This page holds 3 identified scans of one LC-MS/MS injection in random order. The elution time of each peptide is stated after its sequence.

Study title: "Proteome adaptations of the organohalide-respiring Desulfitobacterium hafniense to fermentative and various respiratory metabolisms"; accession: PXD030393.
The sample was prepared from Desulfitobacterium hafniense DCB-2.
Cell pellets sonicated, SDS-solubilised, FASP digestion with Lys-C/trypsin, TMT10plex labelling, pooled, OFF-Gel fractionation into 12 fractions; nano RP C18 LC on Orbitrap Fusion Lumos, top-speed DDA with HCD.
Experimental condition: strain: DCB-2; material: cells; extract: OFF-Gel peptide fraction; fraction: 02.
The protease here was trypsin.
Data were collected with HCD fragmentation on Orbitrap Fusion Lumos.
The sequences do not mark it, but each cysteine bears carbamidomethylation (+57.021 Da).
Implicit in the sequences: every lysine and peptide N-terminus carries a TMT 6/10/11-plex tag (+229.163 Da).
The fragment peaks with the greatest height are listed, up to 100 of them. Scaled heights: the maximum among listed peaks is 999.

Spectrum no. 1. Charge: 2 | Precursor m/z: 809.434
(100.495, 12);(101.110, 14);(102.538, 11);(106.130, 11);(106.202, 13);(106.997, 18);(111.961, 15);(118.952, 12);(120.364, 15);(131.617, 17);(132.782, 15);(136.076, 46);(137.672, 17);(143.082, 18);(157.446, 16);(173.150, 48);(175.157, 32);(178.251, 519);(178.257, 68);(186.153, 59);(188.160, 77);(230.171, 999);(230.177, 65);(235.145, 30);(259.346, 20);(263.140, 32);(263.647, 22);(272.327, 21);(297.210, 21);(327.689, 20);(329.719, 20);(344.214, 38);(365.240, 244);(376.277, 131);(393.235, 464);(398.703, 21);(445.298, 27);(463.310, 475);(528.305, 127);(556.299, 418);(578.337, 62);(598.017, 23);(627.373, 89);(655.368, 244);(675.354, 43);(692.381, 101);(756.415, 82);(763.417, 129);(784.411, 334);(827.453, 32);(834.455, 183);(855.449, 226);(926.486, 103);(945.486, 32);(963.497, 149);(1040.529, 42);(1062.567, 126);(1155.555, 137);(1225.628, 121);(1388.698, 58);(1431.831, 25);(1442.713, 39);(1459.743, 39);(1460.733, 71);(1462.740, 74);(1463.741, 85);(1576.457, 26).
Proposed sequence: YYVEAANDSK
Certainty: 99%
Interpreted peaks: 136.076: immonium Y, 143.082: AA internal, 230.171: tag ion, 235.145: YV-CO internal, 263.140: YV internal, 365.240: a1+, 376.277: y1+, 393.235: b1+, 445.298: y2-H2O+, 463.310: y2+, 528.305: a2+, 556.299: b2+, 578.337: y3+, 627.373: a3+, 655.368: b3+, 675.354: y4-NH3+, 692.381: y4+, 756.415: a4+, 763.417: y5+, 784.411: b4+, 827.453: a5+, 834.455: y6+, 855.449: b5+, 926.486: b6+, 945.486: y7-H2O+, 963.497: y7+, 1040.529: b7+, 1062.567: y8+, 1155.555: b8+, 1225.628: y9+
Recorded at 70.1 min

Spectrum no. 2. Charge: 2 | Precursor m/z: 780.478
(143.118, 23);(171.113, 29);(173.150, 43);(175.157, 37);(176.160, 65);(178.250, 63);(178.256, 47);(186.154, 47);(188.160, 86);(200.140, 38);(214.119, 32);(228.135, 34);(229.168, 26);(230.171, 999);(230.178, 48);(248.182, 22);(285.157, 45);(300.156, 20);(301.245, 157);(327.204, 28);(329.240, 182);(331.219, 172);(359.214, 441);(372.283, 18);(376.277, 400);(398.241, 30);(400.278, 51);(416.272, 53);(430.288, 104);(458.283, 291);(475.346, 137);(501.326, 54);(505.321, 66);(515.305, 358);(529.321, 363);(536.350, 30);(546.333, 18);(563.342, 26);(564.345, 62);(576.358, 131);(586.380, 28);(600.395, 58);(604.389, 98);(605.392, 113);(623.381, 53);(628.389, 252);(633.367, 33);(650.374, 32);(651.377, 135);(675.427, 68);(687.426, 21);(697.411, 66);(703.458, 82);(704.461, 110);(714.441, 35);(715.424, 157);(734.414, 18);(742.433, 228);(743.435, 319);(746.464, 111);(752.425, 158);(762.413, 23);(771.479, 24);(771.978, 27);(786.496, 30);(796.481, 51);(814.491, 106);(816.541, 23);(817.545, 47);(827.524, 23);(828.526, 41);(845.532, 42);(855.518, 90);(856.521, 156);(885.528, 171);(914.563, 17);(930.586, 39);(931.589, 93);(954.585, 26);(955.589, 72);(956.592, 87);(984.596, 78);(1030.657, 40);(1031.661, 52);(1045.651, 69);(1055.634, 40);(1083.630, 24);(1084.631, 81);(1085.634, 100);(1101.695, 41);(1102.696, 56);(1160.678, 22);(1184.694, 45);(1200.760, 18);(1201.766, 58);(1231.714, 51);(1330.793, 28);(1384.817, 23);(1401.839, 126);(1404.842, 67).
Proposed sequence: VADLSVAVAEK
Certainty: 99%
Interpreted peaks: 230.171: tag ion, 300.156: ADL internal, 301.245: a1+, 329.240: b1+, 372.283: a2+, 376.277: y1+, 400.278: b2+, 505.321: y2+, 515.305: b3+, 576.358: y3+, 600.395: a4+, 628.389: b4+, 675.427: y4+, 687.426: a5+, 697.411: b5-H2O+, 715.424: b5+, 746.464: y5+, 771.479: precursor-H2O++, 771.978: precursor-H2O++ isotope, 786.496: a6+, 796.481: b6-H2O+, 814.491: b6+, 827.524: y6-H2O+, 845.532: y6+, 885.528: b7+, 914.563: y7-H2O+, 984.596: b8+, 1045.651: y8+, 1055.634: b9+, 1160.678: y9+, 1231.714: y10+
Recorded at 91.2 min

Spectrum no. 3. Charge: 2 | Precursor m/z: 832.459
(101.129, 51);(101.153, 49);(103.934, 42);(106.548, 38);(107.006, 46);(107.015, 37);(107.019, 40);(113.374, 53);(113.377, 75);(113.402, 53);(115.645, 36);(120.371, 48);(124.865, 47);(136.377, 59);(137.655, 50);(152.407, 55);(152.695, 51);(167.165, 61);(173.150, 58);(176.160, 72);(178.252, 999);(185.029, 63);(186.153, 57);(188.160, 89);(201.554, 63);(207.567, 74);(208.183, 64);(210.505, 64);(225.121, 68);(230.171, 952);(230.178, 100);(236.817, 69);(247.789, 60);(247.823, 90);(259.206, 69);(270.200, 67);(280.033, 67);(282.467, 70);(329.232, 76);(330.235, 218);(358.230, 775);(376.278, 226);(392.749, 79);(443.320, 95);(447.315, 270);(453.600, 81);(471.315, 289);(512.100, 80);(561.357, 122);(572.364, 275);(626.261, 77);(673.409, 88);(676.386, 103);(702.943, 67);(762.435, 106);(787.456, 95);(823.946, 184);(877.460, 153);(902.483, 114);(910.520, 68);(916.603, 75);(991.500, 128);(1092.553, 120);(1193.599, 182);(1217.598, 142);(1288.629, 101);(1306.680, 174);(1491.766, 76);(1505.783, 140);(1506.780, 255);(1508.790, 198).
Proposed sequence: QLTTNN(+0.98)SNNAK
Certainty: 90%
Runners-up: QLTTNNSN(+0.98)NAK, probability 5%
Interpreted peaks (first sequence): 230.171: tag ion, 330.235: a1+, 358.230: b1+, 376.278: y1+, 443.320: a2+, 447.315: y2+, 471.315: b2+, 561.357: y3+, 572.364: b3+, 673.409: b4+, 762.435: y5+, 787.456: b5+, 823.946: precursor-NH3++, 877.460: y6+, 902.483: b6+, 991.500: y7+, 1092.553: y8+, 1193.599: y9+, 1217.598: b9+, 1288.629: b10+, 1306.680: y10+
Recorded at 56.4 min